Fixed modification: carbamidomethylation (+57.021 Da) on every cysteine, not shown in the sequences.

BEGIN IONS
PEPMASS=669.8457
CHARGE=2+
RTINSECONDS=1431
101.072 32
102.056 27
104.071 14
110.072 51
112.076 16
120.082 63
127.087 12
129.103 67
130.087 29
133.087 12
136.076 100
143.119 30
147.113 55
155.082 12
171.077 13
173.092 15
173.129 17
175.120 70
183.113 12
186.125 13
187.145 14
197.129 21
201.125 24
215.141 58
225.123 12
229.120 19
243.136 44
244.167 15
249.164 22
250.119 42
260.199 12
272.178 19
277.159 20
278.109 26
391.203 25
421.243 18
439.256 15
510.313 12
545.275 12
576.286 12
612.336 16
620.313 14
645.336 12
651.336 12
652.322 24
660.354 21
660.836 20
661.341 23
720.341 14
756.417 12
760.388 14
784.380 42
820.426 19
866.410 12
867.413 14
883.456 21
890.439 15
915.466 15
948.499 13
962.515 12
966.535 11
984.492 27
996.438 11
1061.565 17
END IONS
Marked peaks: imm. Q at 101.07; y1-H2O at 129.10; y1-NH3 at 130.09; imm. Y at 136.08; y1 at 147.11; y2 at 244.17; a2 at 250.12; b2 at 278.11; b3 at 391.20; y5 at 620.31; precursor-H2O²⁺ at 660.84; precursor-NH3²⁺ at 661.34; b7 at 820.43; y8 at 948.50; y9 at 1061.57
Plausible peptides:
#1 NYIQSLTQM[+15.9949]PK, 0.99
Chemical formula: C58H95N15O19S; Calculated mass: 1337.6649 Da; Mass error: +8.9 ppm; Share of listed intensity explained: 33%; Taxon: Homo sapiens

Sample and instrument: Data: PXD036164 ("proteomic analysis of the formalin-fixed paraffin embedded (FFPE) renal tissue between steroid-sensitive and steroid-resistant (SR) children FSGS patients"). The biological source of the sample is Homo sapiens. Sample details: material: kidney biopsy, formalin-fixed paraffin-embedded; clinical group: focal segmental glomerulosclerosis (children). The peptides result from digestion with trypsin. MS2 spectra: HCD, acquired on Q Exactive HF.